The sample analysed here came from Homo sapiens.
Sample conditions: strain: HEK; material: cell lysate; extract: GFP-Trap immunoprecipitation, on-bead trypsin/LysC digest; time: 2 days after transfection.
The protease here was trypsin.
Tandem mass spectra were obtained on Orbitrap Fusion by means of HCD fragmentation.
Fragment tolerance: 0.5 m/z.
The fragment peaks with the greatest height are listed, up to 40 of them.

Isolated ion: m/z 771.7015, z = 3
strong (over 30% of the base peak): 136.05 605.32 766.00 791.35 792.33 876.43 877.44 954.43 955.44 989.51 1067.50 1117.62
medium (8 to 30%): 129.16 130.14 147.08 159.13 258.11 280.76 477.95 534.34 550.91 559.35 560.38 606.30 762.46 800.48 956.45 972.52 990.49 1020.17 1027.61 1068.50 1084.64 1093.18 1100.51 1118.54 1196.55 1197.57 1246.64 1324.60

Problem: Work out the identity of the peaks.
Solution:
mz,ion
147.08,y1 +K
280.76,y4^2 +REQ
762.46,y6 +SD
876.43,y7 +N
989.51,y8 +L
1117.62,y9 +Q
559.35,y9^2
1246.64,y10 +E
605.32,b5
791.35,b6 +W
954.43,b7 +Y
477.95,b7^2
1067.50,b8 +L
534.34,b8^2
1196.55,b9 +E
1324.60,b10 +Q
1020.17,b16^2
130.14,y1-NH3
258.11,y2-NH3
972.52,y8-NH3
1100.51,y9-NH3
129.16,a1
766.00,prec-H2O^3
136.05,Imm-Y
159.13,Imm-W
606.30,b5+i
792.33,b6+i
990.49,y8+i
1068.50,b8+i
1118.54,y9+i
1197.57,b9+i

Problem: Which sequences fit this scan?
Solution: {"RDFADWYLEQLNSDREQK": 0.99}

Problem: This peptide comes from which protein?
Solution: Ras GTPase-activating-like protein IQGAP3 (IQGAP3, Q86VI3), residues 328 to 345.

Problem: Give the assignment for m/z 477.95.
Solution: m/z 477.95 is assigned as b7^2, that is, the first 7 residues (RDFADWY), charge 2+.